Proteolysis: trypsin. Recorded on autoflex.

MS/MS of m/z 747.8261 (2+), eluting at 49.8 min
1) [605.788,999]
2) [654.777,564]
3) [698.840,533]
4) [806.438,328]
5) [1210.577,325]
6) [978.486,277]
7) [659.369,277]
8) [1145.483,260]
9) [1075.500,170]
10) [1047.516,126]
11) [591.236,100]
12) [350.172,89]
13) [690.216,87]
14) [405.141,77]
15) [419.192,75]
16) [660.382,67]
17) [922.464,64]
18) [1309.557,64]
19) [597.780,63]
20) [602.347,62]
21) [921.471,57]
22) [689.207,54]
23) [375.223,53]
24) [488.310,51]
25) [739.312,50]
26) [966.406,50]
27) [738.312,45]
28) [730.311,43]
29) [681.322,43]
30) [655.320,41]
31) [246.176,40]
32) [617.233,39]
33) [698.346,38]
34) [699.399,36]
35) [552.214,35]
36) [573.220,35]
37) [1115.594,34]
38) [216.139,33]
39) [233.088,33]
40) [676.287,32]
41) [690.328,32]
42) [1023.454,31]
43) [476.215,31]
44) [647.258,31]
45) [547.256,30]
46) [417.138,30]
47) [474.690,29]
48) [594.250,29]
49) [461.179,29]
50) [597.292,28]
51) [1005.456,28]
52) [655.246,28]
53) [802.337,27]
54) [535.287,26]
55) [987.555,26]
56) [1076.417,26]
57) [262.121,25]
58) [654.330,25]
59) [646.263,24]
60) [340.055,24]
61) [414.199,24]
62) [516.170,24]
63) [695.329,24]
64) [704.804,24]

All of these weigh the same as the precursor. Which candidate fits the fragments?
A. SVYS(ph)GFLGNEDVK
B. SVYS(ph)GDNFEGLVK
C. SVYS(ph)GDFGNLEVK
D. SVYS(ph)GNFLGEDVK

C, which is SVYS(ph)GDFGNLEVK. b and y ions matched: 5 for A, 7 for B, 11 for C and 5 for D.

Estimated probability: 99%
Annotated peaks: 375.22: y3, 488.31: y4, 602.35: y5, 659.37: y6, 806.44: y7, 921.47: y8, 978.49: y9, 1145.48: y10, 654.78: y11++, 350.17: b3, 689.21: b6, 1047.52: y10-H3PO4, 1210.58: y11-H3PO4, 605.79: y11-H3PO4++, 646.26: y11-NH3++, 655.32: y12-H3PO4++, 419.19: b4-H3PO4, 476.22: b5-H3PO4, 591.24: b6-H3PO4, 738.31: b7-H3PO4, 698.84: precursor-H3PO4++, 739.31: precursor-NH3++, 340.06: internal S(ph)GD, 414.20: internal GNLE